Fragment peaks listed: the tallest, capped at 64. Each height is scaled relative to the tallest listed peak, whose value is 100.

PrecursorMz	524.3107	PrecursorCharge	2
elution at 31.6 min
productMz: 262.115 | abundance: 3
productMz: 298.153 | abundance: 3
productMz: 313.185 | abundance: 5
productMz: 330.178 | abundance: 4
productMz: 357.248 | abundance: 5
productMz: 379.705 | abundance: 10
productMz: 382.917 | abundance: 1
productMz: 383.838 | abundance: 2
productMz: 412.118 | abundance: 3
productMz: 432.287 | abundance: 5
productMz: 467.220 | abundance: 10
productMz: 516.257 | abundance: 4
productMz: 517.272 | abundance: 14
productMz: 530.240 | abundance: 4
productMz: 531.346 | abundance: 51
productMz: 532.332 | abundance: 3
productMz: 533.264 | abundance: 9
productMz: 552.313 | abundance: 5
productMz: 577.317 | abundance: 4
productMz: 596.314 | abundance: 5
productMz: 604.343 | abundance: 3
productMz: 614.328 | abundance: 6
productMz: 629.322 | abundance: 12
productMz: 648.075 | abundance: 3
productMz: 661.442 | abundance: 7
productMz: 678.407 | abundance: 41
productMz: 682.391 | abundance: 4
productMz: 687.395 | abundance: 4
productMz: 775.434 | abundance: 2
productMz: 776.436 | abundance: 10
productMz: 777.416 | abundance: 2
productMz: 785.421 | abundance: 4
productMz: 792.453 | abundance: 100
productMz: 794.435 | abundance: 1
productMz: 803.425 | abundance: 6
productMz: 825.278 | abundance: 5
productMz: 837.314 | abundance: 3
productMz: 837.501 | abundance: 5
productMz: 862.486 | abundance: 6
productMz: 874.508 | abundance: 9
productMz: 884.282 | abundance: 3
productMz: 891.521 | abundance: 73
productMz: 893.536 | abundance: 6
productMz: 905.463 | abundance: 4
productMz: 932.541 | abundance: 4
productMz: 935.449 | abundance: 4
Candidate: GVVNFVTALK (0.99)
Formula: C49H82N12O13; Bonds covered: 4 of 9; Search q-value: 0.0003; From protein: Succinate-semialdehyde dehydrogenase (PDIGIT_LOCUS9045, A0A9W4UJR0); Residues: 209-218; Species: Periconia digitata; Precursor neutral mass: 1046.607 Da
Labelled peaks:
262.115  internal-NF
313.185  internal-VVN
517.272  b5
531.346  y5
678.407  y6
775.434  y7-NH3
792.453  y7
891.521  y8

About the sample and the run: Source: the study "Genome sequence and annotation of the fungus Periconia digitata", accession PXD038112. The sample was sourced from Periconia digitata. Conditions of this sample: strain: Y3 (CNCM I-4278); material: mycelium. Protease: trypsin. The mass spectrometer used for acquisition was timsTOF Pro.